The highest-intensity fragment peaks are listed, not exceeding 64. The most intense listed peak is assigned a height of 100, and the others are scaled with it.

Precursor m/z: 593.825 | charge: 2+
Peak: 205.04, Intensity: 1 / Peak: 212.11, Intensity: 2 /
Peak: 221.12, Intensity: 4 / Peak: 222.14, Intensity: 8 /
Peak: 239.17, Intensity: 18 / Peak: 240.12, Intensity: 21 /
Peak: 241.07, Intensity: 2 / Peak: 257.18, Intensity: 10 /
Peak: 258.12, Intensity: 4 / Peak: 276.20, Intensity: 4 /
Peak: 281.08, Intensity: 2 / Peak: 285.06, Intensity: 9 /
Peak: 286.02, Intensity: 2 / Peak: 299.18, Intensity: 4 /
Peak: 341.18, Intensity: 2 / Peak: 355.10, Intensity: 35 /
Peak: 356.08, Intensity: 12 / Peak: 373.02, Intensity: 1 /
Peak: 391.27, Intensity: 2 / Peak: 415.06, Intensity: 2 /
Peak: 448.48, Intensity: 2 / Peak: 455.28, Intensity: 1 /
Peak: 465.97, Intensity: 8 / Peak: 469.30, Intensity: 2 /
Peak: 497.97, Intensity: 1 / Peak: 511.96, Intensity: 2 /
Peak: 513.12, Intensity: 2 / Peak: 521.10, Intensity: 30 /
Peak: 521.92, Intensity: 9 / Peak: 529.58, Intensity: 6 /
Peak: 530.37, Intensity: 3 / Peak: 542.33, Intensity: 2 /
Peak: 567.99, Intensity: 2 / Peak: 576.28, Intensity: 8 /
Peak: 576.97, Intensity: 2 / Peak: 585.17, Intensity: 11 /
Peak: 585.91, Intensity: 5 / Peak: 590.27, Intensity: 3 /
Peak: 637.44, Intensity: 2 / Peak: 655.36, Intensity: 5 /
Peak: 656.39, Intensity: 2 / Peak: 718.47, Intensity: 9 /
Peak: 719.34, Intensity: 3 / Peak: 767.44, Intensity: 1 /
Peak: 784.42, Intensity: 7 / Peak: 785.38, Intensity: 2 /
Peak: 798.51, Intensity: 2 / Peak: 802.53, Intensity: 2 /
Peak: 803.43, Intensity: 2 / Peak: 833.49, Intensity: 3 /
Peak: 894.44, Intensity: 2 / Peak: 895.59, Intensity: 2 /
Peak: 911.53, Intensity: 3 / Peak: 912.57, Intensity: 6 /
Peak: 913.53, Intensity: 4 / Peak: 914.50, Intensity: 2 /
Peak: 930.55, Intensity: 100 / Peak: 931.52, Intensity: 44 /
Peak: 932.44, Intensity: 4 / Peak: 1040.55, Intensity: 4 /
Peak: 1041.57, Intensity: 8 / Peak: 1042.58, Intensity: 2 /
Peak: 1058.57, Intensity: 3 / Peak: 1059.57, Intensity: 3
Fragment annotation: 930.55 is y8+, 931.52 is y8+ iso1, 521.10 is b9++ or y9-H2O++, 240.12 is b2-NH3+, 239.17 is b2-H2O+, 585.17 is precursor-H2O++, 257.18 is b2+, 718.47 is y6+, 1041.57 is y9-NH3+, 465.97 is y8++, 912.57 is y8-H2O+, 276.20 is y2+, 833.49 is y7+, 719.34 is y6+ iso1, 1058.57 is y9+, 911.53 is b8+, 590.27 is y5+, 469.30 is b4+, 1042.58 is y9-NH3+ iso1
Peptide call: KQPDKNSIEK [99%]
Modified residues: none
Elemental formula: C50H87N15O18
Calculated mass: 1185.6354 Da
Cleavages seen: 6 of 9
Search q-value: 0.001

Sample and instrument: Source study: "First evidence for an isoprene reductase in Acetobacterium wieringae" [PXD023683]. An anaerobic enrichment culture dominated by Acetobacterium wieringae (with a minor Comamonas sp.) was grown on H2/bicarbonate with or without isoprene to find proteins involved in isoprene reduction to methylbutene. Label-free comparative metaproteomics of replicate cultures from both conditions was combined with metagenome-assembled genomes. The sample: organism: enrichment culture (Acetobacterium wieringae and Comamonas sp.); material: cells; medium: H2/bicarbonate minimal medium; treatment: no isoprene; time: 10 days. Protease: trypsin. Run on Orbitrap Fusion Lumos, fragmented with HCD. Fragments were measured at unit resolution, so match them within 0.5 m/z.